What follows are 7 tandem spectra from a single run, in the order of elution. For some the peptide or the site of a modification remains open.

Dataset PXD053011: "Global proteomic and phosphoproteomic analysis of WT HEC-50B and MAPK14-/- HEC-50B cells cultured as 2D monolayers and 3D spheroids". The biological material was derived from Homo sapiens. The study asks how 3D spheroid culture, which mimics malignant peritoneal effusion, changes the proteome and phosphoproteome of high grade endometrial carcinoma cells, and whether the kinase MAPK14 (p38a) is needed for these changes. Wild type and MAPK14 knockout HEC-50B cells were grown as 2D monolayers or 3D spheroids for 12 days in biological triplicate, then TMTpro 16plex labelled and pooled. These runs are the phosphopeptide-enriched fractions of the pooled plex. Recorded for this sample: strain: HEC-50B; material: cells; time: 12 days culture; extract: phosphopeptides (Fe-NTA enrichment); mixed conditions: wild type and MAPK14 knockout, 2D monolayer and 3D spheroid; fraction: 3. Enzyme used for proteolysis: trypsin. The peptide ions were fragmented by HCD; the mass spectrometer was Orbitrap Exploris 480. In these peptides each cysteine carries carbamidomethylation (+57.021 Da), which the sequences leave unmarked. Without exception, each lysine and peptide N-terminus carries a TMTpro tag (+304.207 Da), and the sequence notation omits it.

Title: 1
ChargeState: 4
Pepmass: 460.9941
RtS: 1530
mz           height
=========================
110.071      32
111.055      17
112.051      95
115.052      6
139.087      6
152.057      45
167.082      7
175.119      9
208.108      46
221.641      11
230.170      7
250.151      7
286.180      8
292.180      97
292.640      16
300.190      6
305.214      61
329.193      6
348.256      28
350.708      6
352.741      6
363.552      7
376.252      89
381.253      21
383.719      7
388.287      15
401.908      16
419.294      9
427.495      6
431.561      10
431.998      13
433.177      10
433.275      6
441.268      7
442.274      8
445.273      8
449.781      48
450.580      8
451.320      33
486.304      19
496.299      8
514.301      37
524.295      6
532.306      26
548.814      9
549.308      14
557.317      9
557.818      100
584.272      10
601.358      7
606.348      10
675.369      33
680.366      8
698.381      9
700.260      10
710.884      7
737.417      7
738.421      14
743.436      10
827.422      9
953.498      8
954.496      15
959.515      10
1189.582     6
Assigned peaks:
ion	m/z
imm. H	110.071
y5+++	300.190
whole tag	305.214
a1+	348.256
y3++	352.741
b1+	376.252
y4++	381.253
y5-NH3++	441.268
b2-H2O+	445.273
y5++	449.781
y1+	451.320
y6++	514.301
b3-H3PO4+	532.306
y7-H2O++	548.814
y7-NH3++	549.308
y7++	557.818
y8++	606.348
Match: ASS(+79.97)PSEHGPRK
Reliability: 65%
Runners-up: AS(+79.97)SPSEHGPRK [30%]
The fragments leave the site open.

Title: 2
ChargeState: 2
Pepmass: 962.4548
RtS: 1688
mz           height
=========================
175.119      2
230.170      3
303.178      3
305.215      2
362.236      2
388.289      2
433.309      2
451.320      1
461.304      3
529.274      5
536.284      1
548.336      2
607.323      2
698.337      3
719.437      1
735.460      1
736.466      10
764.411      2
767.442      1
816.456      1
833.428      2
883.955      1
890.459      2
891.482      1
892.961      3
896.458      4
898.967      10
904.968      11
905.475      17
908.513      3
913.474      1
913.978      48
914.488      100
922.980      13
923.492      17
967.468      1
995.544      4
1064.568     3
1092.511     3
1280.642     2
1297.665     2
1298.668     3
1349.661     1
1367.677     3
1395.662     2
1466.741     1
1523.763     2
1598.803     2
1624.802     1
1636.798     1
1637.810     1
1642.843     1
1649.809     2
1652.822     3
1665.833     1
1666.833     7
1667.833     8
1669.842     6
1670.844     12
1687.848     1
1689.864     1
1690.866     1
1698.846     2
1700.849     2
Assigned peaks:
ion	m/z
y1+	175.119
y2+	303.178
whole tag	305.215
y4+	529.274
b2+	536.284
b3+	607.323
b10++	698.337
precursor-H3PO4++	913.474
b10-H3PO4+	1297.665
b10+	1395.662
b12-H3PO4+	1523.763
Match: CAAPRPPSSS(+79.97)PEQR
Reliability: 50%
Runners-up: CAAPRPPS(+79.97)SSPEQR [25%]; CAAPRPPSS(+79.97)SPEQR [15%]
The fragments leave the site open.

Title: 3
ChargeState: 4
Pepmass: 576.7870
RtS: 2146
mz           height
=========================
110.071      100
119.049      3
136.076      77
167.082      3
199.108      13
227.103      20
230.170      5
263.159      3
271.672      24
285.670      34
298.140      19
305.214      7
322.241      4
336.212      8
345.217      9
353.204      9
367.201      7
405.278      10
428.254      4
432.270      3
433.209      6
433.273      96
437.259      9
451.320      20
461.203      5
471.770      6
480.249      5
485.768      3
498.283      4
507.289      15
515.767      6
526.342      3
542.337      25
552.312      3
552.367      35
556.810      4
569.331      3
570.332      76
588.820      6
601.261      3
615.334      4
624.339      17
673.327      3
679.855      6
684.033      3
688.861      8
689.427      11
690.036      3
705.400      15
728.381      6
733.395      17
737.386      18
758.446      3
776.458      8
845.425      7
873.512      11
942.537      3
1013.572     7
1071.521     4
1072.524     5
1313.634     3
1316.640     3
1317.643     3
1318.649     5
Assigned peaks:
ion	m/z
imm. H	110.071
imm. Y	136.076
PE-CO internal	199.108
PE internal	227.103
b2++	285.670
PEA internal	298.140
whole tag	305.214
y3-H2O++	336.212
y3++	345.217
b3++	367.201
a1+	405.278
y5-H2O++	428.254
b1+	433.273
y5++	437.259
y1+	451.320
YPEA internal	461.203
y6-H3PO4++	471.770
b5++	480.249
y7-H3PO4++	507.289
b6++	515.767
a2+	542.337
y2+	552.367
b2+	570.332
y8-H3PO4++	588.820
y9-H3PO4++	624.339
y9++	673.327
y10-H3PO4++	688.861
y3+	689.427
a3+	705.400
b3+	733.395
y11-H3PO4++	737.386
y4-H2O+	758.446
y4+	776.458
y5+	873.512
y6-H3PO4+	942.537
y7-H3PO4+	1013.572
Match: QHYPEAYAS(+79.97)PSHTK
Reliability: 99%
Runners-up: none

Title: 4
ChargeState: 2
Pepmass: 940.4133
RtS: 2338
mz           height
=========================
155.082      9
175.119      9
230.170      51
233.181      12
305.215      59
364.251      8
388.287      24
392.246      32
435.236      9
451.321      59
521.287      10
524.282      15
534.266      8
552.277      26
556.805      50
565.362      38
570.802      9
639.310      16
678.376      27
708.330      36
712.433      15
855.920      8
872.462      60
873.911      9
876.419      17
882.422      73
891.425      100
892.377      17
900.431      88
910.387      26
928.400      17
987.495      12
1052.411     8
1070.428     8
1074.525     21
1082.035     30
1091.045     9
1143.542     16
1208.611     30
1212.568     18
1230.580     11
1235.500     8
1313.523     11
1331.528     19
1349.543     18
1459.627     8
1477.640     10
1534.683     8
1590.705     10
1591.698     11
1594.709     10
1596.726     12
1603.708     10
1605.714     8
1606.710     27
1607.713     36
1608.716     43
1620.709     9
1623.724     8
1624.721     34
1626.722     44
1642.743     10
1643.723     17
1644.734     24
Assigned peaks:
ion	m/z
whole tag	305.215
a1+	364.251
b1+	392.246
y1+	451.321
a2+	524.282
b2-H2O+	534.266
b2+	552.277
y2+	565.362
b3+	639.310
b4-H3PO4+	708.330
y3+	712.433
y4+	872.462
precursor-H3PO4++	891.425
b6-H3PO4+	910.387
y5+	987.495
b7-H3PO4+	1070.428
y6+	1074.525
y7-H3PO4+	1143.542
y8-H3PO4+	1230.580
b9-H3PO4+	1331.528
Match: SCSS(+79.97)SDCFNK
Reliability: 95%
Runners-up: SCSSS(+79.97)DCFNK [5%]
The fragments leave the site open.

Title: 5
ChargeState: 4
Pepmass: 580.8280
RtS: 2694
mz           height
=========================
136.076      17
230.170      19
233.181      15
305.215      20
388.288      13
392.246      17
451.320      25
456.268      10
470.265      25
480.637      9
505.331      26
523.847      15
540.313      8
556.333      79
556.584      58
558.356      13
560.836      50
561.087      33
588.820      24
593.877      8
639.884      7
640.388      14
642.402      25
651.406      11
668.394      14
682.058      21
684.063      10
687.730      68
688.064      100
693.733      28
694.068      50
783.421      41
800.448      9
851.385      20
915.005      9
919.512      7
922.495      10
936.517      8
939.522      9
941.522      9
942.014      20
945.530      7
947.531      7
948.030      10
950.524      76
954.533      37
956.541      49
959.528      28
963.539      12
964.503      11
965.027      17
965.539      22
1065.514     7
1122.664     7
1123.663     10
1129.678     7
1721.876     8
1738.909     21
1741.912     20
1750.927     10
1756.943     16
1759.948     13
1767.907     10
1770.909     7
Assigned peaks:
ion	m/z
imm. Y	136.076
whole tag	305.215
b1+	392.246
y1+	451.320
b5++	470.265
b2+	505.331
y3++	523.847
precursor-H3PO4++++	556.333
precursor-H3PO4++++ M+1	556.584
y4-H3PO4++	558.356
b8-H3PO4++	588.820
y5-H3PO4++	593.877
y6-H3PO4++	642.402
b3+	668.394
b4+	783.421
b5-NH3+	922.495
b5+	939.522
y10++	965.027
Match: SLYDRPAS(+79.97)YKK
Reliability: 99%
Runners-up: none

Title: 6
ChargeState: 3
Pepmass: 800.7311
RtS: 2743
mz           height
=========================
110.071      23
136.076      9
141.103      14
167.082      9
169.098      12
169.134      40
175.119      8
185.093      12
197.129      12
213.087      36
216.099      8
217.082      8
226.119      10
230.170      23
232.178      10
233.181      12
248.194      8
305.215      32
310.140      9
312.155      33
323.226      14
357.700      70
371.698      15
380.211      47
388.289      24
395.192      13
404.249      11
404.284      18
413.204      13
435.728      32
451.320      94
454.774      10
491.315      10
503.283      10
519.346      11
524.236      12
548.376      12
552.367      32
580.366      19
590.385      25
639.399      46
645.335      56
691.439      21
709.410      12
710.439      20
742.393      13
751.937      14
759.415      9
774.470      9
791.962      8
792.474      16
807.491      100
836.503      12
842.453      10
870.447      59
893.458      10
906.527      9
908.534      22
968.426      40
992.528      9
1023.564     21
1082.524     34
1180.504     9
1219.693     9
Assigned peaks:
ion	m/z
whole tag	305.215
b1+	404.284
y1+	451.320
b2+	491.315
y2+	580.366
b3+	590.385
b4+	691.439
y3+	709.410
b5-H2O+	774.470
b5+	792.474
y5-H3PO4+	893.458
b6+	906.527
y6-H3PO4+	992.528
Match: VSVTTNTTDSVS(+79.97)DEEK
Reliability: 80%
Runners-up: VSVTTNT(+79.97)TDSVSDEEK [5%]; VSVTTNTTDS(+79.97)VSDEEK [5%]
The fragments leave the site open.

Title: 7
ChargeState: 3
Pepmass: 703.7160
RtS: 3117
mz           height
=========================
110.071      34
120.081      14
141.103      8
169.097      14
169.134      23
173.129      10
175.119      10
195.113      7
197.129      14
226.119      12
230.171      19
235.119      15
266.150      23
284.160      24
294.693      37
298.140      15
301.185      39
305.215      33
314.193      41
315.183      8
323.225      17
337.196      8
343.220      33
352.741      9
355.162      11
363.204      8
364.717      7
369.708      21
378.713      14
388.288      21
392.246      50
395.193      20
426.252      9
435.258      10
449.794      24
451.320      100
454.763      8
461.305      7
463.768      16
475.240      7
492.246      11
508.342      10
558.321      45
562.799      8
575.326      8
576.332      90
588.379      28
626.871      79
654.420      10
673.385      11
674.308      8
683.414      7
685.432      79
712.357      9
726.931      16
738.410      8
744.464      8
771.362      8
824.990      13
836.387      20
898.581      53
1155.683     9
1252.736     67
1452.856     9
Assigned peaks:
ion	m/z
imm. H	110.071
y2++	294.693
whole tag	305.215
y3++	343.220
b1+	392.246
y1+	451.320
a2+	461.305
b3-H2O+	558.321
b3+	576.332
y2+	588.379
b4+	673.385
y3+	685.432
b5-H2O+	836.387
Match: SPSPT(+79.97)LGESLAPHK
Reliability: 85%
Runners-up: another sequence or form [15%]